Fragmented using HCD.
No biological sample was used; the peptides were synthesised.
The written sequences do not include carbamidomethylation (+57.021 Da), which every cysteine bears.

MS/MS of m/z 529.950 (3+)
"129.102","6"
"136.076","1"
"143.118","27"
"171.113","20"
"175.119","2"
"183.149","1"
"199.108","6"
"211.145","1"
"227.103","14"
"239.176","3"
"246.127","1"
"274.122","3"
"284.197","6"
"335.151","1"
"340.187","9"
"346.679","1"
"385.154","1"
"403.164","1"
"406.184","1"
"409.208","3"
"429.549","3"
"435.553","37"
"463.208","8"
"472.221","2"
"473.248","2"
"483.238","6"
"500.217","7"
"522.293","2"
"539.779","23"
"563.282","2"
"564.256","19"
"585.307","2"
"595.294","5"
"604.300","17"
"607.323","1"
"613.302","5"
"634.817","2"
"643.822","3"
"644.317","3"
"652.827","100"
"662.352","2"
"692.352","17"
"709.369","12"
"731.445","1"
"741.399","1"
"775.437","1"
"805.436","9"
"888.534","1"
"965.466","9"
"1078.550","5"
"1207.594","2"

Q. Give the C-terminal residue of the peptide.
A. Arginine (R).

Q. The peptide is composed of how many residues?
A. 14 amino acid residues.

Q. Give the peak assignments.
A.
  175.119 y1+
  335.151 y2+
  406.184 y3+
  463.208 y4+
  564.256 y5+
  692.352 y6+
  346.679 y6++
  805.436 y7+
  965.466 y8+
  483.238 y8++
  1078.550 y9+
  539.779 y9++
  1207.594 y10+
  604.300 y10++
  652.827 y11++
  435.553 y11+++
  709.369 y12++
  473.248 y12+++
  171.113 b2+
  284.197 b3+
  274.122 y5-NH3++
  595.294 y10-H2O++
  643.822 y11-H2O++
  644.317 y11-NH3++
  143.118 a2+
  183.149 internal LP-CO
  199.108 internal PE-CO
  211.145 internal LP
  227.103 internal PE
  340.187 internal LPE
  385.154 internal ELC-H2O
  403.164 internal ELC
  500.217 internal PELC
  613.302 internal PELCI
  741.399 internal PELCIK

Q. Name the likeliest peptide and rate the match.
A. GILPELCIKTGACR, probability 99%